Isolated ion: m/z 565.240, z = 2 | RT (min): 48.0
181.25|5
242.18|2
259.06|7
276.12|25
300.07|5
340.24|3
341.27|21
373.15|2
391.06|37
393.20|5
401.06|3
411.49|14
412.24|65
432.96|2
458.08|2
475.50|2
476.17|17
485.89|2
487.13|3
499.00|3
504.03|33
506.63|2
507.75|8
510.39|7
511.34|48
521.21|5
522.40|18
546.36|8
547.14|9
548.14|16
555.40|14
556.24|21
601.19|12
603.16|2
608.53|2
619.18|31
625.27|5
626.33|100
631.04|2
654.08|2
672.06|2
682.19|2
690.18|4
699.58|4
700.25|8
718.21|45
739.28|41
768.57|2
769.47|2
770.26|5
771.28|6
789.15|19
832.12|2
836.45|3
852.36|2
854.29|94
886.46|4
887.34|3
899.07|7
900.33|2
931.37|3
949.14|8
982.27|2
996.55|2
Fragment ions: y1 (181.25), b2 (276.12), y2 (341.27), b3 (391.06), y3 (412.24), a4 (476.17), b4 (504.03), y8^2+ (507.75), y4 (511.34), p-H2O^2+ (556.24), b5-H2O (601.19), b5 (619.18), y5 (626.33), b6-H2O (700.25), b6 (718.21), y6 (739.28), b7-H2O (771.28), b7 (789.15), y7-H2O (836.45), y7 (854.29), b8-H2O (931.37), b8 (949.14)
First choice: DC(+57.02)DLDVAC(+57.02)R(+6.02)
How sure: high
Residues the ladder does not order: none

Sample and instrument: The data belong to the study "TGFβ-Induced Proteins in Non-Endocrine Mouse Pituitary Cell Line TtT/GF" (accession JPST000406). organism=Mus musculus. The sample: strain: TtT/GF; material: cultured cells; silac mix: vehicle (light) and SB431542 TGFβ receptor I inhibitor (heavy); fraction: fraction 1. Proteins were proteolysed with trypsin. Mass spectrometer: LTQ Orbitrap. Fragments were measured at unit resolution, so match them within 0.5 m/z.